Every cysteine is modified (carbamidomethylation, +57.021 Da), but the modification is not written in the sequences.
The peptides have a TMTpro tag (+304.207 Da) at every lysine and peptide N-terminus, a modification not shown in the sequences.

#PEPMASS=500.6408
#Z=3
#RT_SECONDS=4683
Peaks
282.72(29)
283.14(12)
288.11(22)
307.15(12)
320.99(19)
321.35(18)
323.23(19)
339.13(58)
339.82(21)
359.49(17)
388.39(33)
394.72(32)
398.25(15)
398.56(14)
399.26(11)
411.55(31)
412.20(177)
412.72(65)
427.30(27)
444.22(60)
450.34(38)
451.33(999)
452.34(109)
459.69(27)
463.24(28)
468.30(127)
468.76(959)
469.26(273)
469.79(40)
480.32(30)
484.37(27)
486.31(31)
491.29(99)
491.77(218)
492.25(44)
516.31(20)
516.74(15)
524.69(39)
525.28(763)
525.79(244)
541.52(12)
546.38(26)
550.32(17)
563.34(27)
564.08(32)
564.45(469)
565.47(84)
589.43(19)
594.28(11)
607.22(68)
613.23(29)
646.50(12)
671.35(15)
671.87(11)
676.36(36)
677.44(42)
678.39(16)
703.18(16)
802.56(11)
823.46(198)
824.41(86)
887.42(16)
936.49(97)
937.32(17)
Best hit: AGADGFLLK
How sure: confident
Modified residues: only the fixed ones
Chemical formula: C57[13C]14H116N12[15N]4O18
Calculated mass: 1498.9005 Da
Explained intensity: 67%
Cleavages seen: 4 of 8
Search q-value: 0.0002
Protein: Putative two-component system response regulator (KY5_0413, A0A291Q123)
Protein's organism: Streptomyces formicae
Fragment matches: 451.33: y1 +K; 564.45: y2 +L; 282.72: y2 2+; 677.44: y3 +L; 676.36: b5; 823.46: b6 +F; 412.20: b6 2+; 936.49: b7 +L; 468.76: b7 2+; 525.28: b8 2+ +L; 546.38: y2-H2O; 486.31: b3-H2O; 452.34: y1 isotope; 565.47: y2 isotope; 678.39: y3 isotope; 824.41: b6 isotope; 937.32: b7 isotope

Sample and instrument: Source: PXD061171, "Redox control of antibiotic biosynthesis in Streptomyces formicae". Organism: Streptomyces formicae. Conditions of this sample: material: whole-cell biomass; medium: SFM agar; time: 5 days growth. Digestion: trypsin. Instrument: Orbitrap Eclipse (fragmentation by CID). Low-resolution MS/MS; allow 0.5 m/z on fragment masses.